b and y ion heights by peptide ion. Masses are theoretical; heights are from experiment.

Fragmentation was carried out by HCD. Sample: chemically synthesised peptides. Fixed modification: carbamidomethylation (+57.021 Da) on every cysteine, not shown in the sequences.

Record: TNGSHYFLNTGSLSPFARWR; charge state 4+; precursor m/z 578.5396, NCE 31
173.105	19	y3^3+
175.119	91	y1
216.098	190	b2
416.732	144	y6^2+
460.248	256	y7^2+
516.791	255	y8^2+
517.299	148	y3
560.307	587	y9^2+
588.817	999	y10^2+
639.341	580	y11^2+
651.336	106	y16^3+
660.274	61	b6
680.346	45	y17^3+
696.363	531	y12^2+
699.354	176	y18^3+
737.368	153	y19^3+
752.905	89	y13^2+
807.342	187	b7
826.439	136	y14^2+
907.970	89	y15^2+
920.426	156	b8
1034.469	76	b9

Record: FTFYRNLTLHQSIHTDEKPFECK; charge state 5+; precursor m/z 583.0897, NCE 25
147.113	324	y1
249.123	999	b2
307.143	434	y2
340.657	283	y5^2+
430.864	197	y10^3+
469.226	619	y7^2+
522.269	363	b8^2+
578.811	538	b9^2+
585.942	863	y14^3+
623.637	510	y15^3+
645.793	285	y10^2+
647.341	205	b10^2+
657.319	593	y16^3+
658.999	248	b16^3+
680.307	802	y5
702.013	276	b17^3+
702.335	581	y11^2+
711.370	663	b11^2+
715.356	256	b5
744.711	414	b18^3+
745.851	262	y12^2+
809.880	289	y13^2+

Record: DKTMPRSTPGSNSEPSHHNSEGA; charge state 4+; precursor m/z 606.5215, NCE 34
147.076	999	y2
173.092	22	b3^2+
244.129	562	b2
276.119	72	y3
345.177	231	b3
357.847	23	b10^3+
363.151	59	y4
365.189	19	b6^2+
376.160	26	y7^2+
386.857	13	b11^3+
408.705	18	b7^2+
424.872	11	b12^3+
453.882	176	b13^3+
468.202	929	y9^2+
476.217	159	b4
477.194	49	y5
502.878	26	y15^3+
507.755	37	b9^2+
529.247	47	b15^3+
532.723	19	y10^2+
536.266	255	b10^2+
558.258	21	b16^3+
576.239	55	y11^2+
579.782	418	b11^2+
614.253	227	y6
633.261	41	y12^2+
636.804	699	b12^2+
649.631	58	b18^3+
649.956	162	y19^3+
680.320	510	b13^2+
687.645	132	b19^3+
693.636	87	y20^3+
716.656	157	b20^3+
727.319	442	y21^3+
744.841	287	b14^2+
751.312	127	y7
753.814	80	y15^2+
759.670	152	b21^3+
778.677	78	b22^3+
793.367	39	b15^2+
816.403	82	b7
836.883	42	b16^2+
838.344	111	y8
905.413	48	b17^2+
935.397	799	y9
1071.525	25	b10
1151.471	19	y11
1158.557	20	b11

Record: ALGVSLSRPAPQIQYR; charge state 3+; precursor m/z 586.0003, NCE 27
175.119	8	y1
185.128	148	b2
242.150	127	b3
290.166	1	y4^2+
338.182	3	y2
341.218	36	b4
392.737	1	b8^2+
402.722	19	y6^2+
428.250	8	b5
441.264	1	b9^2+
466.241	5	y3
476.782	2	b10^2+
486.767	6	y8^2+
541.334	2	b6
564.817	14	y9^2+
579.325	8	y4
608.333	98	y10^2+
628.366	1	b7
664.875	99	y11^2+
707.383	3	y5
708.391	785	y12^2+
709.909	20	b14^2+
757.926	92	y13^2+
784.468	2	b8
786.436	999	y14^2+
804.436	13	y6
842.978	14	y15^2+
875.473	1	y7
952.557	5	b10
972.526	19	y8

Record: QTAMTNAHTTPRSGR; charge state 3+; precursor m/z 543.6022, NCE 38
175.119	107	y1
230.114	62	b2
337.191	58	y6^2+
387.714	390	y7^2+
456.244	506	y8^2+
491.762	669	y9^2+
548.784	836	y10^2+
572.326	95	y5
599.308	999	y11^2+
664.828	300	y12^2+
700.347	542	y13^2+
750.870	100	y14^2+
774.422	106	y7

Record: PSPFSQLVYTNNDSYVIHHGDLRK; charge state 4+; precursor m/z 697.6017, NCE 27
147.113	145	y1
185.092	236	b2
416.298	289	y3
429.213	165	b4
431.736	94	y7^2+
588.346	122	y5
590.296	122	y15^3+
644.304	631	b6
644.650	194	y16^3+
662.860	296	y11^2+
677.673	117	y17^3+
720.373	320	y12^2+
725.405	121	y6
757.388	662	b7
777.395	383	y13^2+
834.416	639	y14^2+
856.456	446	b8
862.464	187	y7
868.438	100	y22^3+
881.098	80	b23^3+
884.940	699	y15^2+
897.449	102	y23^3+
966.472	999	y16^2+
1016.006	285	y17^2+
1074.617	95	y9

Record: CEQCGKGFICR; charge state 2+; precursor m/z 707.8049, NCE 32
175.119	242	y1
290.081	477	b2
335.150	221	y2
418.139	416	b3
448.234	202	y3
499.239	130	y8^2+
563.268	160	y9^2+
578.170	89	b4
595.302	198	y4
627.790	113	y10^2+
652.324	999	y5
780.419	167	y6
837.440	589	y7
997.471	729	y8
1125.529	309	y9